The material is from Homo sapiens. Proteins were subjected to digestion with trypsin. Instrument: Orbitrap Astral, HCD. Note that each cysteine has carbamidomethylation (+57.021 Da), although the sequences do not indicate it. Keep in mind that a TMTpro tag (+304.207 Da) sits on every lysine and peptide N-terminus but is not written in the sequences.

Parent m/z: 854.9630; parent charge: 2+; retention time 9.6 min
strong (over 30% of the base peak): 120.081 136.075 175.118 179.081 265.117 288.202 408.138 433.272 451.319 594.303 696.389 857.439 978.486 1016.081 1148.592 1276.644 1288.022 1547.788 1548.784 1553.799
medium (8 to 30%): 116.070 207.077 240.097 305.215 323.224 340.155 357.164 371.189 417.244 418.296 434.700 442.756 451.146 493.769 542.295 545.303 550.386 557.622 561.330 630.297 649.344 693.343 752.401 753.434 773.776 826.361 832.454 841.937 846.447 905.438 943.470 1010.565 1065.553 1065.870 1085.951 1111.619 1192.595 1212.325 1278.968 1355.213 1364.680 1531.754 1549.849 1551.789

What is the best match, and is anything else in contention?
QQFEEVVQELR [0.99]

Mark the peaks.
- y1 +R, 175.118
- y2 +L, 288.202
- y3 +E, 417.244
- y4 +Q, 545.303
- y9, 1148.592
- y10 +Q, 1276.644
- b1 +Q, 433.272
- b2 +Q, 561.330
- b6, 1065.553
- precursor-17(2+), 846.447
- immonium F, 120.081
- whole tag, 305.215

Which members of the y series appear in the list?
y1, y2, y3, y4, y9 and y10.